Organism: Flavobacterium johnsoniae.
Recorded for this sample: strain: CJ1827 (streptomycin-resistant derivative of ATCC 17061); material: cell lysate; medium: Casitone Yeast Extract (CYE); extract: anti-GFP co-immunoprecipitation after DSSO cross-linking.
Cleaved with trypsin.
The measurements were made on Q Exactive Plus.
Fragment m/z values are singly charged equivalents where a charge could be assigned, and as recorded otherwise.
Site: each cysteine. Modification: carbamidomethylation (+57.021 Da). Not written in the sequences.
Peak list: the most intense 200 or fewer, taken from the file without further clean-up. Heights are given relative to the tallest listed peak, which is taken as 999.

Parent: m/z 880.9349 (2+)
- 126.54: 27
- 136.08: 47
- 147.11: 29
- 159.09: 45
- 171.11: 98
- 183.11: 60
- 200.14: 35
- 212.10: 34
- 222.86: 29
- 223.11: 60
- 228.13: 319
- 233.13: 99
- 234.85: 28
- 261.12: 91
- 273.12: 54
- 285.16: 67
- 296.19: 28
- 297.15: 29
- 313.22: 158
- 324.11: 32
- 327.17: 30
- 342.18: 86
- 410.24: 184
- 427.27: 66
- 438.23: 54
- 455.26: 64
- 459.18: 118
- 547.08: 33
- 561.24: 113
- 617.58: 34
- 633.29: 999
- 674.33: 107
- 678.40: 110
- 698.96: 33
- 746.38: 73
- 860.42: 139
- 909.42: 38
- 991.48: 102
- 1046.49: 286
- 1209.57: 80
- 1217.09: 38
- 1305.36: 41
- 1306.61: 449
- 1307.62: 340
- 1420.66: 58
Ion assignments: 633.29 is y5; 1306.61 is y10; 1307.62 is y10 M+1; 228.13 is b3; 1046.49 is y8; 860.42 is y7; 561.24 is internal-NPYW; 674.33 is internal-PYWNI; 233.13 is internal-PY-CO; 171.11 is b2; 261.12 is internal-PY; 342.18 is internal-GGLN; 1209.57 is y9; 746.38 is y6; 285.16 is internal-GLN; 427.27 is a5; 455.26 is b5; 1420.66 is y11; 438.23 is b5-NH3; 136.08 is imm. Y; 159.09 is imm. W; 200.14 is a3; 212.10 is internal-NP; 147.11 is y1
Call: LGGLNPYWNIPD(-18.01)EYK
Probability: 0.65
Competing matches: LGGLNPYWNIPDE(-18.01)YK [0.20]
From protein: Protein involved in gliding motility SprC (SAMN05444388_108160, A0A1M5RIS8); Protein positions: 410-424; Protein's organism: Flavobacterium johnsoniae; Measured neutral mass: 1759.855 Da